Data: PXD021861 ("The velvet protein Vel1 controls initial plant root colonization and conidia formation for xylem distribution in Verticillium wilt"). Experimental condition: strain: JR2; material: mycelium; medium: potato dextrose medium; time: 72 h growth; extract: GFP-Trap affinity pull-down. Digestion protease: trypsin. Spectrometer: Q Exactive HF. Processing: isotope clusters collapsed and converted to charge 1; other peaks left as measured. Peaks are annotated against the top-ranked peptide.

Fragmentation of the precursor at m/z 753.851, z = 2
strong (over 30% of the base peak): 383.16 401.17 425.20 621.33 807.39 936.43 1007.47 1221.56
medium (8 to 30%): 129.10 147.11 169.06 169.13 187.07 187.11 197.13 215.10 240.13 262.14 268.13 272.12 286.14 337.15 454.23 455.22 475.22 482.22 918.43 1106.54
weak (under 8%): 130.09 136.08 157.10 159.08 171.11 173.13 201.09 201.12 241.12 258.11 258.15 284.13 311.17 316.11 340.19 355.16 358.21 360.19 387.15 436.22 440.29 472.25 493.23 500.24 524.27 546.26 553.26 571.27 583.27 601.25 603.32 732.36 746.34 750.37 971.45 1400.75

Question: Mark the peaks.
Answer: 147.11 (y1); 262.14 (y2); 425.20 (y3); 524.27 (y4); 621.33 (y5); 750.37 (y6); 807.39 (y7); 936.43 (y8); 1007.47 (y9); 1106.54 (y10); 1221.56 (y11); 187.07 (b2); 286.14 (b3); 401.17 (b4); 500.24 (b5); 571.27 (b6); 129.10 (y1-18); 130.09 (y1-17); 603.32 (y5-18); 732.36 (y6-18); 918.43 (y8-18); 169.06 (b2-18); 268.13 (b3-18); 383.16 (b4-18); 482.22 (b5-18); 553.26 (b6-18); 159.08 (a2); 258.15 (a3); 157.10 (int. GV); 169.13 (int. PV-28); 171.11 (int. VA); 187.11 (int. VD-28); 197.13 (int. PV); 201.09 (int. AE); 215.10 (int. VD); 258.11 (int. AEG); 272.12 (int. GVD); 284.13 (int. GEP); 316.11 (int. EGE); 360.19 (int. PVY); 387.15 (int. AEGE); 475.22 (int. PVYD); 136.08 (immonium Y)

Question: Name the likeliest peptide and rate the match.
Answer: EGVDVAEGEPVYDK (99%)

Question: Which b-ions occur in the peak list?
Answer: b2, b3, b4, b5 and b6.

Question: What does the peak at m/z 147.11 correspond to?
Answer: The annotation at m/z 147.11 is y1, which stands for the last residue (K), charge 1+.

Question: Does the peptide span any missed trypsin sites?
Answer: No.

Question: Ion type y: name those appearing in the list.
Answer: y1, y2, y3, y4, y5, y6, y7, y8, y9, y10 and y11.